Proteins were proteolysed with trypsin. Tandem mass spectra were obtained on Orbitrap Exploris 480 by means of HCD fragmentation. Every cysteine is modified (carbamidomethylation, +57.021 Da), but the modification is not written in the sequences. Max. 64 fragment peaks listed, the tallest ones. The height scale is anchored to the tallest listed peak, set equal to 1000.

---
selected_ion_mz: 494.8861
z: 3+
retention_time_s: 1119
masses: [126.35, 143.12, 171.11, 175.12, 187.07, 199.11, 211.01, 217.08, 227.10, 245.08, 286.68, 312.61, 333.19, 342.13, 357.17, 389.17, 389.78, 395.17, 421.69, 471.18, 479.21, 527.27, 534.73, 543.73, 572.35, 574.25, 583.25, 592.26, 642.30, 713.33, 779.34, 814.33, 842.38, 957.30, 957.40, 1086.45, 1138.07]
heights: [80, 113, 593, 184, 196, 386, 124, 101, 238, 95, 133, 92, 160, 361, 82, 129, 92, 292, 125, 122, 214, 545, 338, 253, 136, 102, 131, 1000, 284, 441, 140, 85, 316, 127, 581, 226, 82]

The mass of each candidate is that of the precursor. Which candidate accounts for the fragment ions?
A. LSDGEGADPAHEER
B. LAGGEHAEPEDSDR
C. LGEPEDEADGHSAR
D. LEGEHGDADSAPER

Option: C; peptide: LGEPEDEADGHSAR. The number of matched b and y ions is 1 for A, 1 for B, 14 for C and 2 for D.

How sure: very strong, 99%
Ion assignments: y(1) (175.12); y(3) (333.19); y(5) (527.27); y(6) (642.30); y(7) (713.33); y(7)^2+ (357.17); y(8) (842.38); y(8)^2+ (421.69); y(9) (957.40); y(9)^2+ (479.21); y(10) (1086.45); y(10)^2+ (543.73); y(11)^2+ (592.26); y(11)^3+ (395.17); b(2) (171.11); y(10)-18^2+ (534.73); y(11)-18^2+ (583.25); a(2) (143.12); int(GE) (187.07); int(EP-28) (199.11); int(ED-28) (217.08); int(EP) (227.10); int(ED) (245.08); int(PED) (342.13); int(EPED) (471.18)